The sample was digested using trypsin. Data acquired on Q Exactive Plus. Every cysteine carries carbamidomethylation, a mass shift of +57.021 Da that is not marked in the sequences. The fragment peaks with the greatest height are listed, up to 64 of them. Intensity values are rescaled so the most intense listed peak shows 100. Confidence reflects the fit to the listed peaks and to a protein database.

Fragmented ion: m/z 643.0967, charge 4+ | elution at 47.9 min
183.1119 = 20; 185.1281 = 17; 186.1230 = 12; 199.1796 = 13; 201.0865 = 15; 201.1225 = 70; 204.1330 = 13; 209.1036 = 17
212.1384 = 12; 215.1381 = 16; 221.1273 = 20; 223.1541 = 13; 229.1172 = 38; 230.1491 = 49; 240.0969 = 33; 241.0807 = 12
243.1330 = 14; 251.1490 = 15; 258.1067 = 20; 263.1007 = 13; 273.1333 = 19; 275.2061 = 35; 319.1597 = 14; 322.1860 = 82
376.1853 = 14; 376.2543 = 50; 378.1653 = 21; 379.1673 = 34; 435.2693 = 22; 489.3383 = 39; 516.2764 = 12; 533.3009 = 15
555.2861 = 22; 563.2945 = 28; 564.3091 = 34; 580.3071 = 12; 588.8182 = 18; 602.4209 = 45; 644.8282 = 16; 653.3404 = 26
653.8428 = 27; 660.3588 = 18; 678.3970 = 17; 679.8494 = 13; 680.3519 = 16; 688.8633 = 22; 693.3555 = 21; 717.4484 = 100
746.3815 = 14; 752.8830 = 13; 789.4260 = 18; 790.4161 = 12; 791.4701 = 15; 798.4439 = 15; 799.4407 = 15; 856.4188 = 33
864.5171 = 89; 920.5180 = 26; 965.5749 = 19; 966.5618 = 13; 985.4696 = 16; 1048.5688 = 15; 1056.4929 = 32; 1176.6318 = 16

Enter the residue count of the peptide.
22 residues long.

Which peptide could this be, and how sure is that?
IAHLKDLEQQEANNTFDLLTKK
Assignment confidence: high, 99%

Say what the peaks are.
y6 (717.4484) | y7 (864.5171) | b3 (322.1860) | internal-DL-CO (201.1225) | y3 (376.2543) | internal-TK (230.1491) | y5 (602.4209) | y4 (489.3383) | internal-DL (229.1172) | y2 (275.2061) | internal-EQ-H2O (240.0969) | b11²⁺ isotope (653.8428) | b8 (920.5180) | b11²⁺ (653.3404) | b4 (435.2693) | b12²⁺ (688.8633) | internal-EQ (258.1067) | b10²⁺ (588.8182) | internal-AH (209.1036) | b6 (678.3970) | b2 (185.1281) | internal-LT (215.1381) | b11-NH3²⁺ (644.8282) | b12-NH3²⁺ (680.3519) | b10 (1176.6318) | b9 (1048.5688) | internal-HL (251.1490) | internal-EA (201.0865) | b7 (791.4701) | internal-LE (243.1330) | internal-FDL (376.1853) | y13-NH3²⁺ (752.8830) | internal-FD (263.1007) | b12-H2O²⁺ (679.8494) | internal-HL-CO (223.1541) | b9-NH3²⁺ (516.2764) | internal-TK-H2O (212.1384) | b10-NH3²⁺ (580.3071)

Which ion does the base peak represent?
m/z 717.4484: y6, the last 6 residues (DLLTKK), charge 1+.

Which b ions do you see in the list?
b2, b3, b4, b6, b7, b8, b9, b10, b11 and b12.